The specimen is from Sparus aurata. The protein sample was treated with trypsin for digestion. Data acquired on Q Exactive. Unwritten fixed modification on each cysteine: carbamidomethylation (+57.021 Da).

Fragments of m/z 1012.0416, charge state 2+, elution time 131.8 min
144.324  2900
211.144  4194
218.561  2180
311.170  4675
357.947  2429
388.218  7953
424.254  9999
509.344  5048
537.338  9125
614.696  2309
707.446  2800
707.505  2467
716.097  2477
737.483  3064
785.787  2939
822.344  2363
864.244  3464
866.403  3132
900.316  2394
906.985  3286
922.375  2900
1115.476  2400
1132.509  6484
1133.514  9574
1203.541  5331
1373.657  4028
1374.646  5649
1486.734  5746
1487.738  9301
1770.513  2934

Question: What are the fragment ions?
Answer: 388.218 y4+, 922.375 y8+, 1132.509 y10+ +PL, 1203.541 y11+ +A, 1373.657 y13+ +GL, 1486.734 y14+ +I, 211.144 b2+ +LP, 424.254 b4+ +VN, 537.338 b5+ +I, 707.446 b7+ +IG, 1115.476 y10-NH3+, 509.344 a5+, 311.170 int PVN, 1487.738 y14+ M+1

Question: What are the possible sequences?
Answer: LPVNIIGLAPLCENMPSGK
Confidence in the match: 99%